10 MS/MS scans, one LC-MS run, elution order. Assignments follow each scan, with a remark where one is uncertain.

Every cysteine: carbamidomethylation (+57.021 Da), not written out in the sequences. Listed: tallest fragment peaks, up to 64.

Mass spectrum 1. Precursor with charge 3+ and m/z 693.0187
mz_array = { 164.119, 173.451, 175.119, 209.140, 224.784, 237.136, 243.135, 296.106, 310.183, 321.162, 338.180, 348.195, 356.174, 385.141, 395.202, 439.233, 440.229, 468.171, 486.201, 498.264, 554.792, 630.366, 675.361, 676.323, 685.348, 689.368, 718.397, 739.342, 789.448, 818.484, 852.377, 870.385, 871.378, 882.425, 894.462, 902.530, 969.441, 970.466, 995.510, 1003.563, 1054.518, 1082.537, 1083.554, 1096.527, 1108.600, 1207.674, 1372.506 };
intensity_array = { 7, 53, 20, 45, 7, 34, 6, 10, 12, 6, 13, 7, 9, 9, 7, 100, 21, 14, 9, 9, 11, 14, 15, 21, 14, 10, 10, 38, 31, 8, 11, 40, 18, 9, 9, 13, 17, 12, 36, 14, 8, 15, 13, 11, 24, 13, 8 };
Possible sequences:
#1 HVTTGEGGMVLTNNKEVYK | probable
Modifications: none
Elemental formula: C89H145N25O30S
Backbone bonds with an ion: 8 of 18
From protein: UDP-4-keto-6-deoxy-N-acetylglucosamine 4-aminotransferase (pseC, D5RFF7)
Order not shown by the fragments: H1-V2, G5-G8, N13-K19
Annotation: y7 (894.462); y8 (995.510); y8++ (498.264); y9 (1108.600); y10 (1207.674); b2 (237.136); b3 (338.180); b4 (439.233); b8 (739.342); b9 (870.385); b10 (969.441); b11 (1082.537); y12-H2O++ (689.368); b9-H2O (852.377); a2 (209.140); a3 (310.183)

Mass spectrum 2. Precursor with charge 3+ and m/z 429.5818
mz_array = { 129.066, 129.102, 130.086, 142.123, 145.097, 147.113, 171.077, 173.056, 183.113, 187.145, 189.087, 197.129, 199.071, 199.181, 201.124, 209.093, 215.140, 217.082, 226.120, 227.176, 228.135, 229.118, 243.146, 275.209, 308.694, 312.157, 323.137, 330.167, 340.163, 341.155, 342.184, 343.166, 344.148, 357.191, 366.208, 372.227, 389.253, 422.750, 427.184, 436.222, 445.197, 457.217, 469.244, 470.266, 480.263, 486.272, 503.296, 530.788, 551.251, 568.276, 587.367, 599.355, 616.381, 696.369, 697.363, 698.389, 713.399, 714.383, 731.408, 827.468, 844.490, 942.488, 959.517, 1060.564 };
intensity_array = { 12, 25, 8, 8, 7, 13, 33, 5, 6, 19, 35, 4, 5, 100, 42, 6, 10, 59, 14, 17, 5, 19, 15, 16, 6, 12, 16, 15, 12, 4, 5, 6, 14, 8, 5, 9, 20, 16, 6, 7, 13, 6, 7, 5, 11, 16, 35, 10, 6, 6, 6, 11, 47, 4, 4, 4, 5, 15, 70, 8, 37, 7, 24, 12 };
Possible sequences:
#1 IITDLDLNNKK | possible
#2 LITDLDLNNKK | possible
Leucine and isoleucine cannot be told apart here.
Annotation (best match): y1 (147.113); y2 (275.209); y3 (389.253); y4 (503.296); y5 (616.381); y5++ (308.694); y6 (731.408); y6++ (366.208); y7 (844.490); y7++ (422.750); y8 (959.517); y8++ (480.263); y9 (1060.564); y9++ (530.788); b2 (227.176); y1-H2O (129.102); y1-NH3 (130.086); y3-NH3 (372.227); y4-NH3 (486.272); y5-NH3 (599.355); y6-H2O (713.399); y6-NH3 (714.383); y7-NH3 (827.468); y8-NH3 (942.488); a2 (199.181); int. IT-CO (187.145); int. TD-CO (189.087); int. IT-H2O (197.129); int. TD-H2O (199.071); int. DL-CO (201.124); int. IT (215.140); int. TD (217.082); int. LN (228.135); int. DL (229.118); int. NK (243.146); int. ITD-H2O (312.157); int. ITD (330.167); int. DLN (343.166); int. DLD (344.148); int. NNK (357.191); int. TDLD (445.197)

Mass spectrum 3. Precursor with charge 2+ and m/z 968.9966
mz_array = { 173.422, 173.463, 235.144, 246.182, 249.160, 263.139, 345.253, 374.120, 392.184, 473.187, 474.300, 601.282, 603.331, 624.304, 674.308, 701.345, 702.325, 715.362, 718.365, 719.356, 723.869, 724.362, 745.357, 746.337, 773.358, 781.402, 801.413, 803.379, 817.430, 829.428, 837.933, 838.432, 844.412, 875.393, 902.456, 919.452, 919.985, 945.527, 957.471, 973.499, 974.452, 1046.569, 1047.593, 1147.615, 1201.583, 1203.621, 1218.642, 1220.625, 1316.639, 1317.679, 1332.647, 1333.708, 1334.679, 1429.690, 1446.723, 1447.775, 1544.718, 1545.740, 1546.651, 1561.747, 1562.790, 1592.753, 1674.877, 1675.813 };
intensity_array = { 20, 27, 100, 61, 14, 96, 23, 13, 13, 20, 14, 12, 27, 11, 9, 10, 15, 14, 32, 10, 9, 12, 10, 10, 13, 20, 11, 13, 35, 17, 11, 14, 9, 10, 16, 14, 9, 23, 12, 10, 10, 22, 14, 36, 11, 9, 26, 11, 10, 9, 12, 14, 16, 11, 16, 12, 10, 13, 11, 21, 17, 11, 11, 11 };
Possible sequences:
#1 VYLDNNATTKVDEEVVK | confident
Modifications: none
Elemental formula: C84H137N21O31
Backbone bonds with an ion: 14 of 16
From protein: Cysteine desulfurase (nifS, D5RE20)
Order not shown by the fragments: V16-K17
Annotation: y2 (246.182); y3 (345.253); y4 (474.300); y5 (603.331); y6 (718.365); y7 (817.430); y8 (945.527); y9 (1046.569); y10 (1147.615); y11 (1218.642); y13 (1446.723); y13++ (723.869); y14 (1561.747); y14++ (781.402); y15 (1674.877); y15++ (837.933); y16++ (919.452); b2 (263.139); b12 (1334.679); b14 (1592.753); y6-NH3 (701.345); y13-NH3 (1429.690); y13-NH3++ (715.362); y14-NH3 (1544.718); y15-NH3++ (829.428); b7-NH3 (773.358); b9-H2O (974.452); b12-H2O (1316.639); a2 (235.144); int. DEE (374.120); int. YLD (392.184); int. VDEE (473.187); y15++ M+1 (838.432)

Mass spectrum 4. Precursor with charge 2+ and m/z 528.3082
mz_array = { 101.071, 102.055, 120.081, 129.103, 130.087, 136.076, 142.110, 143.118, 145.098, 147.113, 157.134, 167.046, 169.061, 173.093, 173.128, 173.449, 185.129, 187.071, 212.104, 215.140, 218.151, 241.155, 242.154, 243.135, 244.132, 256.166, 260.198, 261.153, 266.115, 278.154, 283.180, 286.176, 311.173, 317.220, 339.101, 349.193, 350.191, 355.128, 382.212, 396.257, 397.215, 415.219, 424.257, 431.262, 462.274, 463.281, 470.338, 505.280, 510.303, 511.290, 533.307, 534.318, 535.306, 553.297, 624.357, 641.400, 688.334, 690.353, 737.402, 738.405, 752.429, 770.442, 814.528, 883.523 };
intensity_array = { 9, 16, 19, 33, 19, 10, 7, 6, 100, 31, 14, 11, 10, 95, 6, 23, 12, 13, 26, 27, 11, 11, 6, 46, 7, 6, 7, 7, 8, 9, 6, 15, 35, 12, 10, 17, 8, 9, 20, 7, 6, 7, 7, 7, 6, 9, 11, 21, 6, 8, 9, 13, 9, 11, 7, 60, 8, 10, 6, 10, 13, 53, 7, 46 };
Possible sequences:
#1 TALELPNVAK | confident
Modifications: none
Elemental formula: C47H82N12O15
Backbone bonds with an ion: 7 of 9
From protein: Leucine--tRNA ligase (leuS, D5REJ3)
Order not shown by the fragments: T1-A2, L5-P6
Annotation: y1 (147.113); y2 (218.151); y3 (317.220); y4 (431.262); y6 (641.400); y7 (770.442); y8 (883.523); b2 (173.093); b3 (286.176); b4 (415.219); y1-H2O (129.103); y1-NH3 (130.087); y5-NH3 (511.290); y7-H2O (752.429); a2 (145.098); int. AL-CO (157.134); int. AL (185.129); int. PN (212.104); int. LE-CO (215.140); int. LE (243.135); int. PNV (311.173); int. PNVA (382.212); int. LPNV (424.257); E immonium (102.055)

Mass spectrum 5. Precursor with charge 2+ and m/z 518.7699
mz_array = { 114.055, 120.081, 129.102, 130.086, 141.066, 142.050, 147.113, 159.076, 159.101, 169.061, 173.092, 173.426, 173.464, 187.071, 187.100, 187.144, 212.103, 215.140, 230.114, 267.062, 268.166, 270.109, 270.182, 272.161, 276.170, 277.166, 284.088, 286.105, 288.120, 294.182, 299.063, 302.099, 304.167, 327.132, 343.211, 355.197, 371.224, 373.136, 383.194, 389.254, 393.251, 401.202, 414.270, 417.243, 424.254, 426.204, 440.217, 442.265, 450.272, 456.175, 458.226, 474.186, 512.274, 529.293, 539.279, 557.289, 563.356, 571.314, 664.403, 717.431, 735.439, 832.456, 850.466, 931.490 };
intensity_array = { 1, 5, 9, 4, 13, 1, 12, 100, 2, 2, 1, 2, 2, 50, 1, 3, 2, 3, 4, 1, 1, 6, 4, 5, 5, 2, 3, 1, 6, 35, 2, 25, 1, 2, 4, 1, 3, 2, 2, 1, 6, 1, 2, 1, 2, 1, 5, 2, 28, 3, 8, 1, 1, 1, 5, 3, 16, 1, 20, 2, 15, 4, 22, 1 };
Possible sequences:
#1 DADATIGVFK | confident
Modifications: none
Elemental formula: C46H73N11O16
Backbone bonds with an ion: 8 of 9
From protein: Glucose-1-phosphate adenylyltransferase (glgC, Q8RF63)
Order not shown by the fragments: D1-A2
Annotation: y1 (147.113); y2 (294.182); y3 (393.251); y4 (450.272); y5 (563.356); y6 (664.403); y7 (735.439); y8 (850.466); b2 (187.071); b3 (302.099); b4 (373.136); b5 (474.186); y1-H2O (129.102); y1-NH3 (130.086); y2-H2O (276.170); y7-H2O (717.431); y8-H2O (832.456); b2-H2O (169.061); b3-H2O (284.088); b5-H2O (456.175); a2 (159.076); int. AT (173.092); int. TI-CO (187.144); int. TI (215.140); int. DAT-H2O (270.109); int. IGV (270.182); int. TIG (272.161); int. DAT (288.120); int. GVF (304.167); int. DATI (401.202); F immonium (120.081)

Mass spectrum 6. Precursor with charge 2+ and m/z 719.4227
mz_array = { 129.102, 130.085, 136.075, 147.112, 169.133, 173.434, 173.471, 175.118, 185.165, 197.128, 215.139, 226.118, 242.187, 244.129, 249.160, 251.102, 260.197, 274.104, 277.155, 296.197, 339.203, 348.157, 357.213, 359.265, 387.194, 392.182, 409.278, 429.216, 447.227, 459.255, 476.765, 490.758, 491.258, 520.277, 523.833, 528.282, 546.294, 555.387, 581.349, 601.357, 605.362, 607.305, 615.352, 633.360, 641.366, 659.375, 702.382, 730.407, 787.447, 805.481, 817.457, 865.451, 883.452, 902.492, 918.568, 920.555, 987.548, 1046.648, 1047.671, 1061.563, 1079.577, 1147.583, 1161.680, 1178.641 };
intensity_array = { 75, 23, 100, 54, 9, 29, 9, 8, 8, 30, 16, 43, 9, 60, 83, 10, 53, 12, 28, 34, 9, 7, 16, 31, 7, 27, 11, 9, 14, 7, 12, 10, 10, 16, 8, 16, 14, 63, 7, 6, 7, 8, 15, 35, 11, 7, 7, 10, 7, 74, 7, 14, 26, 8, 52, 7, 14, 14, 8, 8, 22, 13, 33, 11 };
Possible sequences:
#1 YLDKISYPVVIK | confident
Modifications: none
Elemental formula: C70H112N14O18
Backbone bonds with an ion: 9 of 11
From protein: Phosphoribosylamine--glycine ligase (purD, Q8REV7)
Order not shown by the fragments: Y1-L2, S6-Y7
Annotation: y1 (147.112); y2 (260.197); y3 (359.265); y5 (555.387); y7 (805.481); y8 (918.568); y9++ (523.833); y10 (1161.680); y10++ (581.349); b2 (277.155); b3 (392.182); b4 (520.277); b5 (633.360); b7 (883.452); b8++ (490.758); b9 (1079.577); b10 (1178.641); y1-H2O (129.102); y1-NH3 (130.085); y2-H2O (242.187); b5-H2O (615.352); b6-H2O (702.382); b7-H2O (865.451); b9-H2O (1061.563); a2 (249.160); a5 (605.362); int. PV-CO (169.133); int. PV (197.128); int. DK (244.129); int. SY (251.102); int. PVV (296.197); int. SYP (348.157); int. LDK (357.213); int. PVVI (409.278); int. SYPV (447.227); Y immonium (136.075); b8++ M+1 (491.258)

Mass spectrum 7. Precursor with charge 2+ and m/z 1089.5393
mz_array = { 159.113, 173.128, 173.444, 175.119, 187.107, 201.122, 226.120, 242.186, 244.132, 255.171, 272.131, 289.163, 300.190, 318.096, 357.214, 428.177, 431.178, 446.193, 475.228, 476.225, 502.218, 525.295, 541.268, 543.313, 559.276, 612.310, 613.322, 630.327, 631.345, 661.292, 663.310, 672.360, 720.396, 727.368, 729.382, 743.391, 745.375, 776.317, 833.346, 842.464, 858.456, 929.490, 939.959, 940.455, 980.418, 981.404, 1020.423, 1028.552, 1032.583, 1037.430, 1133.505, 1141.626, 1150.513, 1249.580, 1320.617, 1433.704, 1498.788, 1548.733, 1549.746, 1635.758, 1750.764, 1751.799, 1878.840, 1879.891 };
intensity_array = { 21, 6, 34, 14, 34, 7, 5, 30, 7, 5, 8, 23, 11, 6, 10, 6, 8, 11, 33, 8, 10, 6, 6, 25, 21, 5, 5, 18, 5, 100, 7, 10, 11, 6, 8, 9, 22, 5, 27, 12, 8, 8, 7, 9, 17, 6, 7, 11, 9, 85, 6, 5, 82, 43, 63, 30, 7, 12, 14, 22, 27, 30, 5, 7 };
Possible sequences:
#1 SVLKDSDIAVLGFGDGEGENR | confident
Modifications: none
Elemental formula: C92H148N26O35
Backbone bonds with an ion: 17 of 20
From protein: Cell division protein FtsZ (ftsZ, D5RBA6)
Order not shown by the fragments: S1-V2, G16-E17, G18-E19
Annotation: y1 (175.119); y2 (289.163); y4 (475.228); y6 (661.292); y7 (776.317); y8 (833.346); y9 (980.418); y10 (1037.430); y11 (1150.513); y12 (1249.580); y13 (1320.617); y14 (1433.704); y15 (1548.733); y16 (1635.758); y17 (1750.764); y18++ (939.959); b2 (187.107); b3 (300.190); b5 (543.313); b7 (745.375); b8 (858.456); b9 (929.490); b10 (1028.552); b11 (1141.626); y2-NH3 (272.131); y11-NH3 (1133.505); b5-H2O (525.295); b6-NH3 (613.322); b7-H2O (727.368); a2 (159.113); int. LK (242.186); int. DSD (318.096); int. LKD (357.214); int. DSDI (431.178); y18++ M+1 (940.455); y15 M+1 (1549.746)

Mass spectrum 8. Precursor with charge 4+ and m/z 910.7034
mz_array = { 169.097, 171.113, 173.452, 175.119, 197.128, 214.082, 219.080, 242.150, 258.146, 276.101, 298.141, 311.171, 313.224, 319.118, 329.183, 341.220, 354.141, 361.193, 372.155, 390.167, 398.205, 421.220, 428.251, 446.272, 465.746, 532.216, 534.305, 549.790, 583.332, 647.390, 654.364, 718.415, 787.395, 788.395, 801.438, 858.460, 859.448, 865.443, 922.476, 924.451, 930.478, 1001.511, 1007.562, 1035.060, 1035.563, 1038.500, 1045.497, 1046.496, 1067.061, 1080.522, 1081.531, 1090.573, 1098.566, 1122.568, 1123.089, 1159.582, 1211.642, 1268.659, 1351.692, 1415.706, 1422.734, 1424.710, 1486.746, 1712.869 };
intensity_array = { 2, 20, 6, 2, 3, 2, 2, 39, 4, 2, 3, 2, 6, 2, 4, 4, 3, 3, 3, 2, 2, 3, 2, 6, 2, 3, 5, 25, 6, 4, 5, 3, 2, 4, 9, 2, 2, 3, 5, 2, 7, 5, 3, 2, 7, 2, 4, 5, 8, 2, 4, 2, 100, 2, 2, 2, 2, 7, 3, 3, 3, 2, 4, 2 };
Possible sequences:
#1 GIAVSSGSACSSDSLQPSHVLLAM(ox)GIPAEFAHGTLR | confident
Modifications: oxidation on M24
Elemental formula: C155H251N45O52S2
Backbone bonds with an ion: 18 of 35
From protein: Cysteine desulfurase (nifS, D5RE20)
Order not shown by the fragments: G1-I2, S6-S12, D13-Q16, P17-L22, G33-L35
Annotation: y1 (175.119); y4 (446.272); y5 (583.332); y6 (654.364); y7 (801.438); y8 (930.478); y8++ (465.746); y9 (1001.511); y10 (1098.566); y10++ (549.790); y11 (1211.642); y12 (1268.659); y13 (1415.706); y14 (1486.746); y20++ (1067.061); y24+++ (859.448); b2 (171.113); b3 (242.150); b4 (341.220); b5 (428.251); y10-NH3 (1081.531); y21-NH3++ (1122.568); a4 (313.224); int. PA (169.097); int. AM(ox) (219.080); int. AVS (258.146); int. AM(ox)G (276.101); int. PAE (298.141); int. SLQ-H2O (311.171); int. SLQ (329.183); int. PSHV (421.220); int. PSHVL (534.305); int. PSHVLL (647.390)

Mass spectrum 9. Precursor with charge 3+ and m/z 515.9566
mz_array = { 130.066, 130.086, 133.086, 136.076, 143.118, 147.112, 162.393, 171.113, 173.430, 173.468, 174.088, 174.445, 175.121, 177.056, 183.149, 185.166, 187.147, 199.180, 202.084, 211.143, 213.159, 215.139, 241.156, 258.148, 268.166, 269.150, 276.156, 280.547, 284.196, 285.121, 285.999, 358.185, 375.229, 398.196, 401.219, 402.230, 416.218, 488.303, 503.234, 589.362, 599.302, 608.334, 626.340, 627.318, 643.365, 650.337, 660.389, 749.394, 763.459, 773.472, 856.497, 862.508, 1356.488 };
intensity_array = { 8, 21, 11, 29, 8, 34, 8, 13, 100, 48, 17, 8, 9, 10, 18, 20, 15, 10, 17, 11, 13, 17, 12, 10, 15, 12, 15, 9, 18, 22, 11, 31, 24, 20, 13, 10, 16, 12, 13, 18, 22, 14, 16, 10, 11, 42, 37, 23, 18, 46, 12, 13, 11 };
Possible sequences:
#1 NSTLPIM(ox)IATLVEK | confident
Modifications: oxidation on M7
Elemental formula: C68H120N16O22S
Backbone bonds with an ion: 10 of 13
From protein: UDP-N-acetylglucosamine 1-carboxyvinyltransferase (murA, Q8RIQ1)
Order not shown by the fragments: N1-S2, T3-L4, P5-I6
Annotation: y1 (147.112); y2 (276.156); y3 (375.229); y4 (488.303); y5 (589.362); y6 (660.389); y7 (773.472); b2 (202.084); b4 (416.218); b6 (626.340); y1-NH3 (130.086); y2-H2O (258.148); y2-NH3++ (130.066); y6-NH3 (643.365); b3-H2O (285.121); b4-H2O (398.196); b6-H2O (608.334); a2 (174.088)

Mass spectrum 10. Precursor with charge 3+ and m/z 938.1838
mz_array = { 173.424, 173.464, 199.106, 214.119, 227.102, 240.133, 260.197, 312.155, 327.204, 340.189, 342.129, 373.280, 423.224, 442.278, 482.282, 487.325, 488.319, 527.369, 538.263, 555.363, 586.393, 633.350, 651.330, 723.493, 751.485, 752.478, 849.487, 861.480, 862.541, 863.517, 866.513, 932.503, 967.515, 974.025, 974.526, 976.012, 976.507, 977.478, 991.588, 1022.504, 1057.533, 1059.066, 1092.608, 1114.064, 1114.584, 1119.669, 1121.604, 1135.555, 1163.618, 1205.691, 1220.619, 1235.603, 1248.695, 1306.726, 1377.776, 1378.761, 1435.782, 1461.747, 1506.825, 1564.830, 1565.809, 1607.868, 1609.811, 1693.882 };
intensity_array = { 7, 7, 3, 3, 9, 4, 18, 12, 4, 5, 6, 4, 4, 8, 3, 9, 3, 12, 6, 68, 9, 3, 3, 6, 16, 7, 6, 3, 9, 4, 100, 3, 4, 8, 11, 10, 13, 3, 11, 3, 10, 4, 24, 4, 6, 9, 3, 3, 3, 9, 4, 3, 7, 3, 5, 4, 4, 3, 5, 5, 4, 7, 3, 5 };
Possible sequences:
#1 RTLAIPVDPELTEEEKEYIVNILK | confident
Modifications: none
Elemental formula: C127H210N30O41
Backbone bonds with an ion: 18 of 23
From protein: DegT/DnrJ/EryC1/StrS aminotransferase family protein (degT, D5RFH1)
Order not shown by the fragments: R1-A4, P6-V7, L23-K24
Annotation: y2 (260.197); y3 (373.280); y4 (487.325); y5 (586.393); y7 (862.541); y8 (991.588); y9 (1119.669); y11 (1377.776); y12 (1506.825); y13 (1607.868); y16++ (974.025); b4 (442.278); b5 (555.363); b7 (751.485); b8 (866.513); b9++ (482.282); b10 (1092.608); b11 (1205.691); b12 (1306.726); b13 (1435.782); b14 (1564.830); b15 (1693.882); b17++ (976.012); b18++ (1057.533); b19++ (1114.064); b20++ (1163.618); b21++ (1220.619); b8-NH3 (849.487); a5 (527.369); a7 (723.493); precursor-NH3+++ (932.503); int. PE-CO (199.106); int. VN (214.119); int. PE (227.102); int. PVD (312.155); int. IVN (327.204); int. PEL (340.189); int. DPE (342.129); y16++ M+1 (974.526); b17++ M+1 (976.507)

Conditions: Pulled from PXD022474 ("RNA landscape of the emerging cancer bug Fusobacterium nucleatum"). The sample originates from Fusobacterium nucleatum subsp. nucleatum ATCC 23726. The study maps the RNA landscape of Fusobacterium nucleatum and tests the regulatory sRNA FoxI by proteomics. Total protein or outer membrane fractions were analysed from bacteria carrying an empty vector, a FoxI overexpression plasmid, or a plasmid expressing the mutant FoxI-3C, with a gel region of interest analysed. Conditions of this sample: strain: ATCC 23726. Digestion enzyme: trypsin. Acquired on Orbitrap Fusion with HCD.